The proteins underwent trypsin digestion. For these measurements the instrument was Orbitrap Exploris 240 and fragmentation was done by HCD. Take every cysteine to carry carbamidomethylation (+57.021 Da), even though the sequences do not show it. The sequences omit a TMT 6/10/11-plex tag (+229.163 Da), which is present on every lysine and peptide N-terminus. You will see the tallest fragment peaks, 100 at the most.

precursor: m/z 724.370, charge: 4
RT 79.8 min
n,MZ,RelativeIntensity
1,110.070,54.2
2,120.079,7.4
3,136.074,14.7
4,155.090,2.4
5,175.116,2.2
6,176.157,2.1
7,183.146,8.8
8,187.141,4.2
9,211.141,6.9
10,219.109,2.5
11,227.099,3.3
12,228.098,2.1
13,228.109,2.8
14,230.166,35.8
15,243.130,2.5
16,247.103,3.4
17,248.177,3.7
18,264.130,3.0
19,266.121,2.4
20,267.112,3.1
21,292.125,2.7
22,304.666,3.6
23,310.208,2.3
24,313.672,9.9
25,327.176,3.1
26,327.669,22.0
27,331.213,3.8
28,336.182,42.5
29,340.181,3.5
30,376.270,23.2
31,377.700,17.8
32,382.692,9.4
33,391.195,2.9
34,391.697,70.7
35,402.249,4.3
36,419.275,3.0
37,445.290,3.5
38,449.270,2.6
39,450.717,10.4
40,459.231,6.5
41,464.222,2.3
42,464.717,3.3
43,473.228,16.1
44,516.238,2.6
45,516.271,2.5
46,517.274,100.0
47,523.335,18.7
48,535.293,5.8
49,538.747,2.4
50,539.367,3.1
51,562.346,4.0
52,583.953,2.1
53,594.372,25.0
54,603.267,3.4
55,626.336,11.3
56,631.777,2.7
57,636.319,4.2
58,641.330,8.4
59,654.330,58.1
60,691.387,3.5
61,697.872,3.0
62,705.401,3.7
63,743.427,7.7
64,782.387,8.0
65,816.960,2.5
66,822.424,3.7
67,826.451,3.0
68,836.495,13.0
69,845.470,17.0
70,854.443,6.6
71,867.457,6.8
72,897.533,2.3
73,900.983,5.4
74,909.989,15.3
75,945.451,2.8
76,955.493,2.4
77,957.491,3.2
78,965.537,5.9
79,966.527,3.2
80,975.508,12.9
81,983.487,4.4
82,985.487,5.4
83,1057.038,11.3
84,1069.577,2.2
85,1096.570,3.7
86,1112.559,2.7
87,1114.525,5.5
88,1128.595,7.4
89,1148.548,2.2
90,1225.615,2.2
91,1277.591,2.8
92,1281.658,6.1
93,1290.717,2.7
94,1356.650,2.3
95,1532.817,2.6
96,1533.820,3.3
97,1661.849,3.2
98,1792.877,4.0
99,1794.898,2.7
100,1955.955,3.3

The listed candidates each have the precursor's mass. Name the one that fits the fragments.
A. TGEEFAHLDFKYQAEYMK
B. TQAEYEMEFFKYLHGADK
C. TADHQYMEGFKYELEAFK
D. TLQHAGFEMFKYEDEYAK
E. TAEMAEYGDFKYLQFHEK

Best fit: C
Looking at matched b and y ions, we get 4 for A, 4 for B, 24 for C, 4 for D and 3 for E.

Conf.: 99%
Fragment assignments: immonium H at 110.070, immonium F at 120.079, immonium Y at 136.074, internal AF at 219.109, cleaved tag at 230.166, internal EL at 243.130, internal QY-CO at 264.130, internal HQ at 266.121, internal QY at 292.125, b4++ at 327.669, b1+ at 331.213, y1+ at 376.270, b5-H2O++ at 382.692, b5++ at 391.697, b2+ at 402.249, b6-H2O++ at 464.222, b6-NH3++ at 464.717, b6++ at 473.228, b3+ at 517.274, y2+ at 523.335, b7++ at 538.747, internal GFK at 562.346, y3+ at 594.372, b8++ at 603.267, a4+ at 626.336, b9++ at 631.777, b4-H2O+ at 636.319, b4+ at 654.330, internal EGFK at 691.387, y4-H2O+ at 705.401, y8++ at 743.427, b5+ at 782.387, y9++ at 816.960, y5+ at 836.495, y10++ at 845.470, y11-H2O++ at 900.983, y11++ at 909.989, b6+ at 945.451, y6+ at 965.537, y12++ at 975.508, y13++ at 1057.038, y14-NH3++ at 1112.559, y7+ at 1128.595